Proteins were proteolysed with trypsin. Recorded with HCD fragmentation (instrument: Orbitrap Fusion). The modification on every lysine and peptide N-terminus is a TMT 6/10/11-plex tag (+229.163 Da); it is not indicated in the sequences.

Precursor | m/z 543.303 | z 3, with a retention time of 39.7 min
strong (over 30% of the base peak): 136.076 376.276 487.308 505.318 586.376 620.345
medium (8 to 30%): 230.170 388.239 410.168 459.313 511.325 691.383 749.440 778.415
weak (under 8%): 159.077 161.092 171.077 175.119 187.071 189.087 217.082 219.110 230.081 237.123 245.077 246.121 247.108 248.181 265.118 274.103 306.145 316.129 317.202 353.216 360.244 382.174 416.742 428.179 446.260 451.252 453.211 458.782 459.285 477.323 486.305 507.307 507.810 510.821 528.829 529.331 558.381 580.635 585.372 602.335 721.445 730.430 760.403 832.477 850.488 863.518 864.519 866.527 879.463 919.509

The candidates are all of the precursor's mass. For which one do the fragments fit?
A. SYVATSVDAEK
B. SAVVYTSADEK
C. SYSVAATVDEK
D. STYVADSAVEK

Answer B: SAVVYTSADEK. Match counts for b and y ions: 4 for A, 12 for B, 5 for C and 3 for D.

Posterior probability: 0.99
Annotated peaks: b4 = 586.376 | b3 = 487.308 | immonium Y = 136.076 | y3 = 620.345 | y1 = 376.276 | y2 = 505.318 | tag ion = 230.170 | b2 = 388.239 | b5 = 749.440 | y4 = 691.383 | y5 = 778.415 | a3 = 459.313 | a4 = 558.381 | y6 = 879.463 | internal TS-H2O = 171.077 | b6-H2O = 832.477 | internal YT-H2O = 247.108 | internal SA = 159.077 | b1 = 317.202 | a5 = 721.445 | b6 = 850.488 | a2 = 360.244 | y3-H2O = 602.335 | b7-H2O = 919.509 | internal YT = 265.118 | y5-H2O = 760.403 | internal YT-CO = 237.123 | internal SAD = 274.103 | internal TS-CO = 161.092 | internal DE-CO = 217.082 | internal TS = 189.087 | internal DE = 245.077 | internal AD = 187.071